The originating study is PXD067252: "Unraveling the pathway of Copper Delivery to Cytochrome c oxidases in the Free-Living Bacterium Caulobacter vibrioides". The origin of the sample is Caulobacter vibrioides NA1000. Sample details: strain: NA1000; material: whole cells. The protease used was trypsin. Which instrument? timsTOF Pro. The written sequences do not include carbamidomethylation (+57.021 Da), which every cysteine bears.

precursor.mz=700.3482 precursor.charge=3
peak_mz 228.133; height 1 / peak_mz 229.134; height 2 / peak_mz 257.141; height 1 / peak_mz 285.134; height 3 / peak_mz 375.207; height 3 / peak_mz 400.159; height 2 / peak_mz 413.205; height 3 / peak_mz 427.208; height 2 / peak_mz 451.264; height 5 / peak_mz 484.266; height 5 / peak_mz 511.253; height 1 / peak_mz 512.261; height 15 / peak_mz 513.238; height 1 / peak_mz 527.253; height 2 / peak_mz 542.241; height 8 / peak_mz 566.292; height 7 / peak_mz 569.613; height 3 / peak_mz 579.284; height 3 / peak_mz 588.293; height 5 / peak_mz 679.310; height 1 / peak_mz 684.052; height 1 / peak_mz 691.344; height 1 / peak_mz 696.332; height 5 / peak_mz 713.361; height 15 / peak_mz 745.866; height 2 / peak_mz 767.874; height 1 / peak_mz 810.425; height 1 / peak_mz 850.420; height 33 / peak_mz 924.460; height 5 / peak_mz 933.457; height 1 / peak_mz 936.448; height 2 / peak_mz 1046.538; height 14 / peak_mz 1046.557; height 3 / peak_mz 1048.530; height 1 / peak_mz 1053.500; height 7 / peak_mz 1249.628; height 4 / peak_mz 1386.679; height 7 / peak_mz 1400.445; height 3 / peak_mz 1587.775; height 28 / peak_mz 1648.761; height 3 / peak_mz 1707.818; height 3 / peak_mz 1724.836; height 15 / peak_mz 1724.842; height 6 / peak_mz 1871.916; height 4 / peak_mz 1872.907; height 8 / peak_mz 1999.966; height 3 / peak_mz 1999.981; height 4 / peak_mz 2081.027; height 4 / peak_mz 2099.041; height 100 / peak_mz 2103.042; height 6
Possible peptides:
#1 VQFHPVTDEPVHFDLYR (0.99)
Elemental formula: C98H139N25O27 | Explained intensity: 83% | Source protein: Large ribosomal subunit protein bL25 (rplY, B8GZU9) | Position in protein: 79-95 | Termini: one end was not made by the enzyme | Residues whose order the peaks leave open: T7-D8, P10-V11, L15-R17
Peak annotations: {"451.264": "y3", "566.292": "y4", "713.361": "y5", "850.420": "y6", "1046.538": "y8", "588.293": "y9++", "696.332": "y11++", "745.866": "y12++", "1587.775": "y13", "1724.842": "y14", "1871.916": "y15", "936.448": "y15++", "1999.966": "y16", "228.133": "b2", "375.207": "b3", "512.261": "b4", "924.460": "b8", "1053.500": "b9", "527.253": "b9++", "1249.628": "b11", "1386.679": "b12", "1648.761": "b14", "579.284": "y9-H2O++", "1707.818": "y14-NH3", "484.266": "a4", "2099.041": "precursor", "257.141": "int. FH-CO", "285.134": "int. FH", "400.159": "int. HFD", "413.205": "int. PVTD", "1872.907": "y15 iso1"}